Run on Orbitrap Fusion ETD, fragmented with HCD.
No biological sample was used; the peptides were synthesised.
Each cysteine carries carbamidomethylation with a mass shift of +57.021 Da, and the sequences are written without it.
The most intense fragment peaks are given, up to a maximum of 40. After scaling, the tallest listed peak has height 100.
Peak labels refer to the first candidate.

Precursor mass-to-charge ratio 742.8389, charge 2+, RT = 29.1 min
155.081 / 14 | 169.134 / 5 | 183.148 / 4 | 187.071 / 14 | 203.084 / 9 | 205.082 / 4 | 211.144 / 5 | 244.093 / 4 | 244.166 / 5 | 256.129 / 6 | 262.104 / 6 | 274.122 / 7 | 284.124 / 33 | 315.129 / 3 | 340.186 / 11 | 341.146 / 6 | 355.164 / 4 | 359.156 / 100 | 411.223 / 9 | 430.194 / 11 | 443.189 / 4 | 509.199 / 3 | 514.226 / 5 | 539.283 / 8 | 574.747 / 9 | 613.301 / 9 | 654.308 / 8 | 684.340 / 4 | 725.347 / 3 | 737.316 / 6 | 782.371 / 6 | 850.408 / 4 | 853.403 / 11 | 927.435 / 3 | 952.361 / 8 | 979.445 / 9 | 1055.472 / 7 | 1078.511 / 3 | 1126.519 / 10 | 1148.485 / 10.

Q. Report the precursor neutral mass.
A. 1483.663 Da, calculated as (m/z − 1.00728) × 2.

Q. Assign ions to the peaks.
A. y(2) +EG 205.08, y(3) +G 262.10, y(4) +P 359.16, y(5) +A 430.19, b(2) +MA 203.08, b(3) +A 274.12, b(6) +PLE 613.30, b(7) +A 684.34, b(9) +QD 927.44, b(10) +Q 1055.47, b(11) +A 1126.52, y(2)-H2O 187.07, y(3)-H2O 244.09, y(4)-H2O 341.15, int PG 155.08, int PL-CO 183.15, int PL 211.14, int PGE 284.12, int AQD 315.13, int PLE 340.19, int APGE 355.16, int APLE 411.22, int AQDQ 443.19, int PLEAQ 539.28, int PLEAQD 654.31

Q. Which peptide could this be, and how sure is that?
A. MAAPLEAQDQAPGEG, probability 99%

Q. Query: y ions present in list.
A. y2, y3, y4 and y5.

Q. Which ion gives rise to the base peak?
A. Identity of m/z 359.156: y(4) - the last 4 residues (PGEG), charge 1+.

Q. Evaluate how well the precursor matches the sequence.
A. By calculation the m/z is 742.8379, which means an error of +1.3 ppm.